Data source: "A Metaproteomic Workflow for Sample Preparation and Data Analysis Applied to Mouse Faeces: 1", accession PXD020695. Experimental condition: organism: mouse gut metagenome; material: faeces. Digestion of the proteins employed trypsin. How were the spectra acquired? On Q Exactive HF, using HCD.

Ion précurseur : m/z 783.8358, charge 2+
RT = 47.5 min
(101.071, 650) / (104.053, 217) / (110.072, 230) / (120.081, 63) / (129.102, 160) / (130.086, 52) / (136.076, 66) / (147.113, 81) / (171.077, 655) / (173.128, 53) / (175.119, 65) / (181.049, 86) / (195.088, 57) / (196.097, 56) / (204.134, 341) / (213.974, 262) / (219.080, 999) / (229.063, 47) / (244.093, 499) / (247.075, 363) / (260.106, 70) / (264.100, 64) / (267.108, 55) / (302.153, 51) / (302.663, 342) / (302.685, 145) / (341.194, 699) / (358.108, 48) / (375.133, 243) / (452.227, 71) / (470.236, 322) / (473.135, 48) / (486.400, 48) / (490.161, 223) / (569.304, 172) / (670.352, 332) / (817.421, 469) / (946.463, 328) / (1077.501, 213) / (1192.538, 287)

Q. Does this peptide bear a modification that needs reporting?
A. Modifications to report: none.

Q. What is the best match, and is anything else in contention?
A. DMQDMEFTVEHGK (prob. 0.99)

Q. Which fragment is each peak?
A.
147.113	y1
204.134	y2
341.194	y3
470.236	y4
569.304	y5
670.352	y6
817.421	y7
946.463	y8
1077.501	y9
1192.538	y10
247.075	b2
375.133	b3
490.161	b4
129.102	y1-H2O
130.086	y1-NH3
452.227	y4-H2O
229.063	b2-H2O
358.108	b3-NH3
473.135	b4-NH3
219.080	a2
195.088	internal HG
244.093	internal QD
260.106	internal MQ
267.108	internal EH
101.071	Q immonium
104.053	M immonium
110.072	H immonium
120.081	F immonium

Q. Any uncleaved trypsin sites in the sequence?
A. Count: 0.

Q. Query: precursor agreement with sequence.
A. The calculated m/z equals 783.8318; accordingly, the error equals +5.1 ppm.

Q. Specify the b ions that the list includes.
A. b2, b3 and b4.